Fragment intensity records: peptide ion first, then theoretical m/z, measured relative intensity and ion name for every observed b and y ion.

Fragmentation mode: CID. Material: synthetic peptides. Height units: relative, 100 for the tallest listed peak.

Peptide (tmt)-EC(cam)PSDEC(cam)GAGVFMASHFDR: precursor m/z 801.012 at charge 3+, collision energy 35
287.640 2 y4^2+
290.146 4 y2
331.156 4 y5^2+
359.213 8 b1
366.675 3 y6^2+
432.195 8 y7^2+
437.214 10 y3
505.729 19 y8^2+
519.243 39 b2
555.263 15 y9^2+
574.273 34 y4
583.774 21 y10^2+
616.296 6 b3
619.293 17 y11^2+
647.803 65 y12^2+
661.305 40 y5
703.328 22 b4
727.819 16 y13^2+
732.342 49 y6
792.340 15 y14^2+
818.355 33 b5
849.854 4 y15^2+
863.383 43 y7
893.370 10 y16^2+
941.896 5 y17^2+
947.398 24 b6
982.911 8 b16^2+
1010.451 100 y8
1021.911 3 y18^2+
1056.445 8 b17^2+
1107.428 12 b7
1109.520 10 y9
1113.958 24 b18^2+
1164.450 9 b8
1166.541 28 y10
1235.487 16 b9
1237.578 5 y11
1292.508 19 b10
1294.600 9 y12
1391.577 22 b11
1454.630 2 y13
1538.645 3 b12
1669.686 1 b13
1827.755 2 b15

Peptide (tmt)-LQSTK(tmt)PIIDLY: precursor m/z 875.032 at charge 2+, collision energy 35
343.254 2 b1
471.313 2 b2
508.829 7 b5^2+
557.355 1 b6^2+
613.897 7 b7^2+
659.393 1 b4
670.439 6 b8^2+
727.953 100 b9^2+
733.413 2 y6
784.495 10 b10^2+
1016.650 5 b5
1090.671 1 y7
1278.751 1 y9
1406.809 1 y10

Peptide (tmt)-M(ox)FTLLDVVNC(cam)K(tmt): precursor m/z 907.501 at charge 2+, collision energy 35
376.276 10 y1
377.206 7 b1
524.274 4 b2
536.306 15 y2
538.802 1 y7^2+
625.322 7 b3
650.349 40 y3
738.406 21 b4
749.418 35 y4
848.486 100 y5
851.490 21 b5
963.513 56 y6
966.517 48 b6
1065.585 15 b7
1076.597 51 y7
1164.654 14 b8
1189.681 23 y8
1278.697 6 b9
1290.729 19 y9
1437.797 26 y10
1438.727 7 b10

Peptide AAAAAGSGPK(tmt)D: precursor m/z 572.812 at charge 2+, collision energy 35
214.119 10 b3
285.156 17 b4
356.193 35 b5
395.219 5 y6^2+
413.214 23 b6
430.737 11 y7^2+
466.256 26 y8^2+
491.303 10 y2
500.246 40 b7
501.775 33 y9^2+
506.293 54 b10^2+
537.293 14 y10^2+
557.268 44 b8
588.355 75 y3
645.377 85 y4
654.321 2 b9
732.409 47 y5
789.430 100 y6
860.468 30 y7
931.505 5 y8
1002.542 1 y9

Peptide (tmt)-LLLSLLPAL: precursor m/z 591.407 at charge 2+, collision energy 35
300.192 49 y3
413.276 5 y4
526.360 22 y5
569.422 1 b3
769.539 6 b5
882.623 100 b6

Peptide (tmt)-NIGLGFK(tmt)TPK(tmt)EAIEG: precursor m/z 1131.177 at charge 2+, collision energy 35
344.213 6 b1
457.297 9 b2
514.319 13 b3
594.879 2 b7^2+
627.403 10 b4
645.403 2 b8^2+
684.424 10 b5
715.935 4 y9^2+
789.469 5 y10^2+
817.980 7 y11^2+
831.493 8 b6
872.558 19 b10^2+
874.522 6 y12^2+
875.504 3 y6
903.032 6 y13^2+
937.079 45 b11^2+
959.574 21 y14^2+
972.556 100 y7
1029.140 36 b13^2+
1073.604 15 y8
1093.661 73 b14^2+
1188.750 18 b7
1289.798 20 b8
1430.862 9 y9
1577.930 4 y10
1634.952 12 y11
1748.036 2 y12
1805.057 10 y13
1918.141 2 y14

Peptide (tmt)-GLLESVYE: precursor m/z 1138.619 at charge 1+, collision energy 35
400.276 32 b2
513.360 39 b3
642.402 90 b4
729.434 100 b5
828.503 93 b6
991.566 36 b7

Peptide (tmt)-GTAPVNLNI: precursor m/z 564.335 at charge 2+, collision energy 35
246.145 41 y2
359.229 14 y3
388.239 2 b2
459.276 84 b3
473.272 16 y4
655.398 45 b5
669.393 35 y6
740.430 2 y7
769.441 59 b6
882.525 100 b7
996.568 8 b8

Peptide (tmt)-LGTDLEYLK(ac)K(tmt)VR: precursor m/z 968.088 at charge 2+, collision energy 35
343.254 11 b1
400.276 9 b2
501.323 4 b3
539.353 4 y6^2+
603.874 7 y7^2+
616.350 95 b4
631.445 7 y3
660.416 56 y8^2+
717.930 3 y9^2+
729.434 15 b5
796.964 6 y11^2+
801.551 12 y4
831.498 19 b10^2+
858.477 45 b6
881.032 28 b11^2+
914.635 23 y5
1021.540 6 b7
1077.698 49 y6
1134.624 12 b8
1206.741 17 y7
1304.730 2 b9
1319.825 100 y8
1434.852 12 y9
1535.899 5 y10
1592.921 37 y11
1661.988 5 b10
1761.056 11 b11

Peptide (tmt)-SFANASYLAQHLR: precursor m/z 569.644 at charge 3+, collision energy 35
175.119 11 y1
213.135 1 y3^2+
277.164 4 y4^2+
288.203 14 y2
312.682 8 y5^2+
317.202 1 b1
369.224 23 y6^2+
425.262 32 y3
450.756 24 y7^2+
464.271 10 b2
494.272 23 y8^2+
529.791 15 y9^2+
535.308 28 b3
553.320 62 y4
586.812 8 y10^2+
622.331 4 y11^2+
624.358 100 y5
649.351 25 b4
710.365 34 b11^2+
720.388 24 b5
737.442 45 y6
766.907 52 b12^2+
807.420 30 b6
900.505 20 y7
970.483 31 b7
987.537 8 y8
1058.574 3 y9
1083.567 4 b8
1154.604 4 b9
1282.663 3 b10